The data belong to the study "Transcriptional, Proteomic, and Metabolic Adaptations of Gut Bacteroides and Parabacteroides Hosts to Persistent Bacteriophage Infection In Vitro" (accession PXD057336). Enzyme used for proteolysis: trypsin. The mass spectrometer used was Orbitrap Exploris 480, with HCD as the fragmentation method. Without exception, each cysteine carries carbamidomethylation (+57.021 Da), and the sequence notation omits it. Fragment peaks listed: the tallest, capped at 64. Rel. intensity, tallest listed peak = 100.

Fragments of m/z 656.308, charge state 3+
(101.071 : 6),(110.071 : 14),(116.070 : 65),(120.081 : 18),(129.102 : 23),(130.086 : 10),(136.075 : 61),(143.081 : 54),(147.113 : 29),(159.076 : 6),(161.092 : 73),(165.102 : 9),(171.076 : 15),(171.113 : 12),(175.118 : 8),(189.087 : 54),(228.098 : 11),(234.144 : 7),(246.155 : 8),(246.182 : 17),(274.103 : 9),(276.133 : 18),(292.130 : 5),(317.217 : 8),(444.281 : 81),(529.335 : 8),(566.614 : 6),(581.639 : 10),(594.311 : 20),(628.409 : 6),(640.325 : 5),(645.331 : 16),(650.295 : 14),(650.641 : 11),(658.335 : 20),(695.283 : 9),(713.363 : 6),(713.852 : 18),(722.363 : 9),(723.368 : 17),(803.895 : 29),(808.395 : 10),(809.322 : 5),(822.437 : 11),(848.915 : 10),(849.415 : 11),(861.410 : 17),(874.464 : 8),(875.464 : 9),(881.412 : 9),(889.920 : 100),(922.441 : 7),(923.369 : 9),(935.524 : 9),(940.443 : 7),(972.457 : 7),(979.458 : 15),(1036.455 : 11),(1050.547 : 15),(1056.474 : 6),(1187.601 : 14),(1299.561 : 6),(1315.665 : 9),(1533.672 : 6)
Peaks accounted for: y(1) (147.113) | y(2) (246.182) | y(3) (317.217) | y(6) (723.368) | y(7) (822.437) | y(8) (935.524) | y(9) (1050.547) | y(10) (1187.601) | y(10)++ (594.311) | y(12) (1315.665) | y(12)++ (658.335) | y(13)++ (722.363) | y(14)++ (803.895) | y(15)++ (861.410) | y(16)++ (889.920) | y(17)++ (940.443) | b(2) (189.087) | y(1)-H2O (129.102) | y(1)-NH3 (130.086) | y(13)-H2O++ (713.363) | y(13)-NH3++ (713.852) | y(16)-NH3++ (881.412) | b(2)-H2O (171.076) | b(3)-H2O (228.098) | a(2) (161.092) | p-NH3+++ (650.641) | internal TG (159.076) | internal TGD (274.103) | internal YQ (292.130) | imm Q (101.071) | imm H (110.071) | imm Y (136.075)
Best match: STGDYQGAHDLVENYAVK (0.99)
Modified residues: none; Molecular formula: C85H127N23O31; Monoisotopic mass: 1965.9068 Da; Bond coverage: 14 of 17; Order not shown by the fragments: G7-A8, E13-Y15
Probable second peptide in the scan: LGYGNYGNLDAR (2+), giving b(2) (171.113) | y(1) (175.118) | y(2) (246.155) | y(6) (645.331) | y(7) (808.395) | y(8) (922.441) | y(9) (979.458)